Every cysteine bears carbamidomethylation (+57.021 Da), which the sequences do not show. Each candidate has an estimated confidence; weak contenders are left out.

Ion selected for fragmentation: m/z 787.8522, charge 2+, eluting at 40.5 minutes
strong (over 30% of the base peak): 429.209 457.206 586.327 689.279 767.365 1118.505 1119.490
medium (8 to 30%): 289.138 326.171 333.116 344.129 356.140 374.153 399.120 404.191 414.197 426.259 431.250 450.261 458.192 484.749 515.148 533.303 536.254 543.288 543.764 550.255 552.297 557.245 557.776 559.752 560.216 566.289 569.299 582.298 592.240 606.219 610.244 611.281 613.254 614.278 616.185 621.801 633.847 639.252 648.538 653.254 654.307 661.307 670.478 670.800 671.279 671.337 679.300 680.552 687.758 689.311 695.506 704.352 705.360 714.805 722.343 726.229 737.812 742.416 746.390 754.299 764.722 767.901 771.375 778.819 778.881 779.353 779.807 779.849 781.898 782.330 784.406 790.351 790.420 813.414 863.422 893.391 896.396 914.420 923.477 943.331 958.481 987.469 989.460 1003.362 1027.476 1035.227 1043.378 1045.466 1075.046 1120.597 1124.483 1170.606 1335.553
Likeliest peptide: MPDLPGAVDEPYDR 99%
Modifications: none
Elemental formula: C68H103N17O24S
Mass error: -11.7 ppm
Intensity explained: 19%
Cleavages seen: 7 of 13
Neutral mass: 1573.690 Da
Residues the ladder does not order: P2-D3, P5-G6, V8-D9, P11-R14
Marked peaks: 550.255 -> y4, 679.300 -> y5, 893.391 -> y7, 1118.505 -> y10, 559.752 -> y10++, 722.343 -> y13++, 344.129 -> b3, 457.206 -> b4, 611.281 -> b6, 896.396 -> b9, 536.254 -> b5-H2O, 779.353 -> precursor-NH3++, 779.849 -> precursor-NH3++ M+1

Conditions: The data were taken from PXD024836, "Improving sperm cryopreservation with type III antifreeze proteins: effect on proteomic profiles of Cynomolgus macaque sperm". Washed sperm were sonicated in lysis buffer, and protein was quantified by BCA and digested with trypsin. Peptides were separated on a 25 cm C18 column with a nanoElute UHPLC and analysed label-free on a timsTOF Pro in PASEF mode. The sample: organism: Macaca fascicularis; material: sperm. Enzyme used for proteolysis: trypsin. Instrument: timsTOF Pro.